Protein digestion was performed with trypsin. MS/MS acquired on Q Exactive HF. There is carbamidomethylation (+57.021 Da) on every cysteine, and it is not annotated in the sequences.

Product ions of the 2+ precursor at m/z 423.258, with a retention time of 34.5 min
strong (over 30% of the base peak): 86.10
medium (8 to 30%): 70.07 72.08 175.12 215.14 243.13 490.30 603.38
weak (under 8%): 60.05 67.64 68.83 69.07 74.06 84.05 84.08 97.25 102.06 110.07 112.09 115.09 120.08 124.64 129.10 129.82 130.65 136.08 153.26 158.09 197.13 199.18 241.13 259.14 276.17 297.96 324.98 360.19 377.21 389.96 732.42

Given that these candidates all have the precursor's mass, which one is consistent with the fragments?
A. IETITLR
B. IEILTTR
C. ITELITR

The answer is B. In terms of matched b and y ions, the counts are 4 for A, 7 for B and 4 for C.

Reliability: almost certain
Assignments:
mz,ion
175.12,y1 +R
276.17,y2 +T
377.21,y3 +T
490.30,y4 +L
603.38,y5 +I
732.42,y6 +E
243.13,b2 +IE
158.09,y1-NH3
259.14,y2-NH3
360.19,y3-NH3
215.14,a2
74.06,imm T
84.05,imm E-H2O
86.10,imm L/I
102.06,imm E
112.09,imm R-NH3